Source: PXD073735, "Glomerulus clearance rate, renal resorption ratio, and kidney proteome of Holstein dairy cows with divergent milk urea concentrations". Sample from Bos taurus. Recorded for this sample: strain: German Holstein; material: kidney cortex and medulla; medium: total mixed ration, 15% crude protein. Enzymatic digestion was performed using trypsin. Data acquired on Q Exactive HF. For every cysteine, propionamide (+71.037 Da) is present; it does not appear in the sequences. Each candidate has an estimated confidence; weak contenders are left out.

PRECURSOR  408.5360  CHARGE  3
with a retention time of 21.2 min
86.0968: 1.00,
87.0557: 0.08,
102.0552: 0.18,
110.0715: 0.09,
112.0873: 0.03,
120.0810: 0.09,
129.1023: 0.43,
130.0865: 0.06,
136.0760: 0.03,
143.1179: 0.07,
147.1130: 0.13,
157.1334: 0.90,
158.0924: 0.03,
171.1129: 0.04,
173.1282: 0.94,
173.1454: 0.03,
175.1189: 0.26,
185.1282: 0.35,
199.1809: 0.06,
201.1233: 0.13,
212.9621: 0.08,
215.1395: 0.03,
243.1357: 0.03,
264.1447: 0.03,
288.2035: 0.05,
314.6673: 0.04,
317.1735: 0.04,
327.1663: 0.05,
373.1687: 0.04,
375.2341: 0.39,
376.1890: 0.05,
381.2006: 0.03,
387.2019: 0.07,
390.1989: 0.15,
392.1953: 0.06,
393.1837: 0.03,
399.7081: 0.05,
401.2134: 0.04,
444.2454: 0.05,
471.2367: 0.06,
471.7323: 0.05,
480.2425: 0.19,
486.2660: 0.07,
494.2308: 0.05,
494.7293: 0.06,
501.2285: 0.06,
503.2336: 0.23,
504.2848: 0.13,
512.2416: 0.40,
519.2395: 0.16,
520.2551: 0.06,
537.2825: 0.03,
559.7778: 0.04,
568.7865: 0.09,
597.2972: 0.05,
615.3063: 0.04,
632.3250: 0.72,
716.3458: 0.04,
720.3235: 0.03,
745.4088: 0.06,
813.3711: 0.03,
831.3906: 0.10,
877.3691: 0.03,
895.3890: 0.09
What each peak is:
86.0968,Imm-L/I
173.1282,a2
512.2416,y8(2+)
375.2341,y3
175.1189,y1
503.2336,y8-H2O(2+)
480.2425,y8-CH4SO(2+)
102.0552,Imm-E
201.1233,b2
568.7865,y9(2+)
895.3890,y7
387.2019,precursor-CH4SO(3+)
486.2660,y4-H2O
288.2035,y2
444.2454,b4
559.7778,y9-H2O(2+)
615.3063,y5-H2O
720.3235,b6
158.0924,y1-NH3
877.3691,y7-H2O
112.0873,Imm-R-NH3
Likeliest peptide: SLKDM[Oxidation]EESIR
Probability: 99%
Mods: oxidation on M5; Molecular formula: C49H86N14O20S; Explained intensity: 48%; Backbone bonds with an ion: 8 of 9; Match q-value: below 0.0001; Source protein: Glucosidase 2 subunit beta (PRKCSH, Q28034); Protein positions: 388-397